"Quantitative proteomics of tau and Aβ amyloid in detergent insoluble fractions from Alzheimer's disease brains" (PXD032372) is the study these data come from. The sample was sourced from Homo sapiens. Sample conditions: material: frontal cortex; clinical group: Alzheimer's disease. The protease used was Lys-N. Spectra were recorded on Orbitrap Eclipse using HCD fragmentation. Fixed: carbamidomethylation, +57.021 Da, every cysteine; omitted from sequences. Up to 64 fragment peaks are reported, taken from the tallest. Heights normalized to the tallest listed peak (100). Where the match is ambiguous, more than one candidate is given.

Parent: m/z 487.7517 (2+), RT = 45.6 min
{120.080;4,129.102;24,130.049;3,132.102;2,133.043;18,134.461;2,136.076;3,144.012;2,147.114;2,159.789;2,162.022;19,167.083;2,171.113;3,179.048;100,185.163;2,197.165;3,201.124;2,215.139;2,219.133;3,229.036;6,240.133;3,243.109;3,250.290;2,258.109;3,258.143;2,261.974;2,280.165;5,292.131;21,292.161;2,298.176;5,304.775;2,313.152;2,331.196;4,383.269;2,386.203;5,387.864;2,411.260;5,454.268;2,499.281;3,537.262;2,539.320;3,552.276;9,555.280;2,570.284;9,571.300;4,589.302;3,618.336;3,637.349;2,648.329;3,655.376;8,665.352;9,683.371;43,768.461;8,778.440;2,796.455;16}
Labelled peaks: y1 (179.05), y2 (292.13), y5 (589.30), b2 (258.14), b4 (386.20), b6 (570.28), b7 (683.37), b8 (796.46), b2-H2O (240.13), b6-H2O (552.28), b7-H2O (665.35), b8-H2O (778.44), a7 (655.38), a8 (768.46), int. SL (201.12), int. EGA (258.11), int. PSL-H2O (280.17), int. PSL (298.18), int. GAPS (313.15), int. PSLL (411.26), imm. C(cam) (133.04)
Plausible peptides:
- KEGAPSLLC, firm
Modifications: only the fixed ones
Molecular formula: C41H71N11O14S
Precursor error: -1.5 ppm
Source protein: Neurochondrin (NCDN, Q9UBB6)
Residues: 483-491
Protein's organism: Homo sapiens